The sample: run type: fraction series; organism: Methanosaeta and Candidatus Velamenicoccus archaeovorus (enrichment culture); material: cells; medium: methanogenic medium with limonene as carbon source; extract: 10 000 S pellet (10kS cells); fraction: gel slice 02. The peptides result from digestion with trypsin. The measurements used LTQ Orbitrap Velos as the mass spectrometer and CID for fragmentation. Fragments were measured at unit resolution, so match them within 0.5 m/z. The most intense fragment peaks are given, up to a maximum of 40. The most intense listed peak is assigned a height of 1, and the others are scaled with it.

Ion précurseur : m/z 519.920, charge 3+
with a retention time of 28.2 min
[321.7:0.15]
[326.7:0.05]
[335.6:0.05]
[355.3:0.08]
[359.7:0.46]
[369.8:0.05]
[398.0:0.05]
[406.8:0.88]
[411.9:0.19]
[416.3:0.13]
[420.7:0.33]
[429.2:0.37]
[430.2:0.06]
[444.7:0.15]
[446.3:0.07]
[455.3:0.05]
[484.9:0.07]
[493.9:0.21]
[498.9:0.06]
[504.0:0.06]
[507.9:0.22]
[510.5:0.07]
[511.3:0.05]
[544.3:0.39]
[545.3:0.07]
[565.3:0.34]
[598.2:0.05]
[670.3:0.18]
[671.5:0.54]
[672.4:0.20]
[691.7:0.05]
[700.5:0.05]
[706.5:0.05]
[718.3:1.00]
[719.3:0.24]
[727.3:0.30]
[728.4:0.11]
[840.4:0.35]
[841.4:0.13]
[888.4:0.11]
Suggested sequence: TGQHFVGIC[Propionamide]DPNAK 99%
Molecular formula: C67H104N20O21S
Backbone bonds with an ion: 7 of 13
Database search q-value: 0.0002
Observed mass: 1556.738 Da
Order taken from the database: T1-G2, Q3-V6, P11-A13
Fragment ions:
[321.7:0.15] <n/a>
[326.7:0.05] <n/a>
[335.6:0.05] <b(6)^2>
[355.3:0.08] <b(7)-H2O^2>
[359.7:0.46] <y(6)^2>
[369.8:0.05] <n/a>
[398.0:0.05] <n/a>
[406.8:0.88] <n/a>
[411.9:0.19] <b(8)-H2O^2>
[416.3:0.13] <y(7)^2>
[420.7:0.33] <b(8)^2>
[429.2:0.37] <y(4)>
[430.2:0.06] <y(4)+i>
[444.7:0.15] <y(8)^2>
[446.3:0.07] <n/a>
[455.3:0.05] <n/a>
[484.9:0.07] <n/a>
[493.9:0.21] <n/a>
[498.9:0.06] <b(9)-H2O^2>
[504.0:0.06] <n/a>
[507.9:0.22] <b(9)^2>
[510.5:0.07] <n/a>
[511.3:0.05] <n/a>
[544.3:0.39] <y(5)>
[545.3:0.07] <y(5)+i>
[565.3:0.34] <b(10)^2>
[598.2:0.05] <n/a>
[670.3:0.18] <b(6)>
[671.5:0.54] <n/a>
[672.4:0.20] <n/a>
[691.7:0.05] <n/a>
[700.5:0.05] <y(12)^2>
[706.5:0.05] <b(13)^2>
[718.3:1.00] <y(6)>
[719.3:0.24] <y(6)+i>
[727.3:0.30] <b(7)>
[728.4:0.11] <b(7)+i>
[840.4:0.35] <b(8)>
[841.4:0.13] <b(8)+i>
[888.4:0.11] <y(8)>